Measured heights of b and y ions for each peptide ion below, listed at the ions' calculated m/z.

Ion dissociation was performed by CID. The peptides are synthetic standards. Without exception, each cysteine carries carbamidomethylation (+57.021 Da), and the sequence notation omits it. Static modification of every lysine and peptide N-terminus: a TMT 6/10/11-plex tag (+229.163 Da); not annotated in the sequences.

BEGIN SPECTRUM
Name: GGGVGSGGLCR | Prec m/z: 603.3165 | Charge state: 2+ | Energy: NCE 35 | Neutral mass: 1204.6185
       m/z  Abundance annotation
--------------------------------
   175.119         10         y1
   287.192         13         b1
   335.150          6         y2
   344.213         13         b2
   353.669          2      y7 2+
   401.235         28         b3
   403.203          3      y8 2+
   431.714         12      y9 2+
   448.234          4         y3
   460.224          1     y10 2+
   500.303         50         b4
   505.255          9         y4
   557.324         93         b5
   562.277         26         y5
   644.357         32         b6
   649.309         13         y6
   701.378         29         b7
   706.330         46         y7
   758.399         91         b8
   805.398         15         y8
   862.420         26         y9
   871.484        100         b9
   919.441         33        y10
  1031.514         51        b10
END SPECTRUM

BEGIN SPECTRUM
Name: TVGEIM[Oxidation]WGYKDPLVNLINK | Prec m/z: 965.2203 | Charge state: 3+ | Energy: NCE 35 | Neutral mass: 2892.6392
       m/z  Abundance annotation
--------------------------------
   376.276         16         y1
   490.319         16         y2
   603.403         11         y3
   616.350         11         b4
   716.487         11         y4
   729.434          5         b5
   806.514         11     y10 2+
   820.450         11     b10 2+
   830.530         21         y5
   877.963         84     b11 2+
   888.045         11     y11 2+
   916.556         11     y12 2+
   926.489          5     b12 2+
   929.598         16         y6
   983.031          5     b13 2+
  1009.596          5     y13 2+
  1032.566         16     b14 2+
  1089.587         11     b15 2+
  1139.735        100         y8
  1146.129          5     b16 2+
  1202.671         11     b17 2+
  1232.687         11     y17 2+
  1254.762         11         y9
  1259.693         11     b18 2+
  1282.634         11         b9
  1754.919          5        b11
END SPECTRUM

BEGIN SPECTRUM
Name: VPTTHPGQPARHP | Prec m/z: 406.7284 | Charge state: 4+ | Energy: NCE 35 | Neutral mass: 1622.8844
       m/z  Abundance annotation
--------------------------------
   116.071          1         y1
   240.638          1      y4 2+
   287.156          2      y8 3+
   289.164          7      y5 2+
   329.239          6         b1
   332.842          7      y9 3+
   366.525          2     y10 3+
   381.704          7      y7 2+
   383.226         13      b5 2+
   430.230         37      y8 2+
   431.753          2      b6 2+
   457.928          5     b11 3+
   460.264          2      b7 2+
   480.268          3         y4
   498.760          5      y9 2+
   503.614        100     b12 3+
   524.293         14      b8 2+
   527.339          2         b3
   549.284          2     y10 2+
   577.320         10         y5
   599.807          1     y11 2+
   628.387         12         b4
   686.388          7     b11 2+
   762.401          2         y7
   765.446          3         b5
END SPECTRUM

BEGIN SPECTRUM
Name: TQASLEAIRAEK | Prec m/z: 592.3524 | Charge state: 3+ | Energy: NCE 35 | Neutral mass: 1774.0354
       m/z  Abundance annotation
--------------------------------
   188.642          3      y1 2+
   253.163          3      y2 2+
   331.218         11         b1
   366.732          3      y4 2+
   376.276         35         y1
   423.274          3      y5 2+
   458.793        100      y6 2+
   459.276         81         b2
   505.318         24         y2
   523.314          3      y7 2+
   530.314         14         b3
   576.355         65         y3
   579.856          8      y8 2+
   600.351         14      b9 2+
   617.346         22         b4
   623.372         16      y9 2+
   635.869          8     b10 2+
   658.890         27     y10 2+
   700.391         35     b11 2+
   722.920         46     y11 2+
   730.430         22         b5
   732.457          5         y4
   859.472         65         b6
   930.509         27         b7
  1043.593          8         b8
  1045.620          3         y7
END SPECTRUM